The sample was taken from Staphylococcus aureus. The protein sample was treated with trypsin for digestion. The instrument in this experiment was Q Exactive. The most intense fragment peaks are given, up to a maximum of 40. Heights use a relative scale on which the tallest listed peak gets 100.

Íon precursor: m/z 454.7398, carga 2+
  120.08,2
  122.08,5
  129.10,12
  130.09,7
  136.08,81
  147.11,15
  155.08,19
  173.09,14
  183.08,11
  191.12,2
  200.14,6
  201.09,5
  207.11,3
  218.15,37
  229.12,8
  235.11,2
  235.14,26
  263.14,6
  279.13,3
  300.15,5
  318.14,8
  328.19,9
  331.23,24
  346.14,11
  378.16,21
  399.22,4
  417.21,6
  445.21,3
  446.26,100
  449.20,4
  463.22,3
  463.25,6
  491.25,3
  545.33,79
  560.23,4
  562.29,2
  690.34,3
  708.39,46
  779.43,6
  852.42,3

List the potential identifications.
* EAYVDIAK	high, 99%

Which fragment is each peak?
147.11,y1+
218.15,y2+
331.23,y3+
446.26,y4+
545.33,y5+
708.39,y6+
779.43,y7+
201.09,b2+
463.22,b4+
129.10,y1-H2O+
130.09,y1-NH3+
200.14,y2-H2O+
183.08,b2-H2O+
346.14,b3-H2O+
445.21,b4-H2O+
560.23,b5-H2O+
173.09,a2+
207.11,internal-AY-CO
229.12,internal-DI
235.11,internal-AY
235.14,internal-YV-CO
263.14,internal-YV
300.15,internal-DIA
328.19,internal-VDI
378.16,internal-YVD
399.22,internal-VDIA
449.20,internal-AYVD
491.25,internal-YVDI
136.08,immonium Y

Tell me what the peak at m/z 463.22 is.
m/z 463.22 represents b4+, namely the first 4 residues (EAYV), charge 1+.

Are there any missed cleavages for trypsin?
No site was missed.

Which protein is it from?
Ornithine carbamoyltransferase, catabolic (arcB, P65601), residues 200 to 207.

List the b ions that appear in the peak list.
b2 and b4.